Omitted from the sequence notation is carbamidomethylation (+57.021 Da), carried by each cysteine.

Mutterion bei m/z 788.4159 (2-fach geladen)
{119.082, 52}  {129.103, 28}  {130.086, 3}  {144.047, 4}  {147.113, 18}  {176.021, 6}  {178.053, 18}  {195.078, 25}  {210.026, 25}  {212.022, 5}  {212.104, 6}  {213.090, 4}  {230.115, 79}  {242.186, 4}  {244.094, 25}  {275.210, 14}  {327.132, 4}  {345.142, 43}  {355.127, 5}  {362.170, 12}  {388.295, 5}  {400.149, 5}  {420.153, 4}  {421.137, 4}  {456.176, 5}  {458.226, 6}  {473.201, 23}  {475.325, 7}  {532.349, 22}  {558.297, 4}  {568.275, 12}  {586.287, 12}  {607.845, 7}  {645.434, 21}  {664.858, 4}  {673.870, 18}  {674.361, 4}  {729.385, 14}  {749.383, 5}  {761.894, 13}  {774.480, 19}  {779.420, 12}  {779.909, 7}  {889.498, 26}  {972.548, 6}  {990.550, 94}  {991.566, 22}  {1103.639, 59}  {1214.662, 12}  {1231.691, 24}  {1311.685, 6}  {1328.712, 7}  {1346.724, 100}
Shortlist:
1) TQDQLTDELGSLKK (firm, 99%)
Mods: none; Formula: C66H114N18O26; Calculated mass: 1574.8152 Da; Precursor mass error: +1.3 ppm; Bonds covered: 12 of 13; Precursor neutral mass: 1574.817 Da
Peak annotations:
y1-H2O: 129.103
y1-NH3: 130.086
y1: 147.113
b2-H2O: 212.104
b2-NH3: 213.090
b2: 230.115
internal LK: 242.186
internal QD: 244.094
y2: 275.210
b3-H2O: 327.132
b3: 345.142
y3: 388.295
b4-NH3: 456.176
internal DQLT: 458.226
b4: 473.201
y4: 475.325
y5: 532.349
b5-H2O: 568.275
b5: 586.287
y11-NH3++: 607.845
y6: 645.434
y12-H2O++: 664.858
y12++: 673.870
y13-NH3++: 729.385
y7: 774.480
precursor-H2O++: 779.420
precursor-NH3++: 779.909
y8: 889.498
y9-H2O: 972.548
y9: 990.550
y10: 1103.639
y11-NH3: 1214.662
y11: 1231.691
y12-H2O: 1328.712
y12: 1346.724

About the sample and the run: Protease: trypsin. Source instrument: Q Exactive.